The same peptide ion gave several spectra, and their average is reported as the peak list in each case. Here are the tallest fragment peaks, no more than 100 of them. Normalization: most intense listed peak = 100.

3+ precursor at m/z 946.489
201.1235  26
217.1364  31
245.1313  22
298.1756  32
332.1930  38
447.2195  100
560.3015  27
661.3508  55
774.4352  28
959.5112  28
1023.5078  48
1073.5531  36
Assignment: LTTLQDNTITTSLQYANGQITLN[+0.9840]GQK
How sure: 90%
Elemental formula: C121H201N33O45; Calculated mass: 2836.4454 Da; Bond coverage: 7 of 25; Protein match: Protein YdgA (ydgA, P77804); Organism: Escherichia coli; Residues the ladder does not order: L1-A16, G18-Q19, G24-K26
Fragment matches: y3 (332.1930), y4 (447.2195), y5 (560.3015), y6 (661.3508), y7 (774.4352), y9 (959.5112), y10 (1073.5531), b3-H2O (298.1756), SL internal (201.1235)

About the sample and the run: Sample from Escherichia coli. Fragmentation = HCD.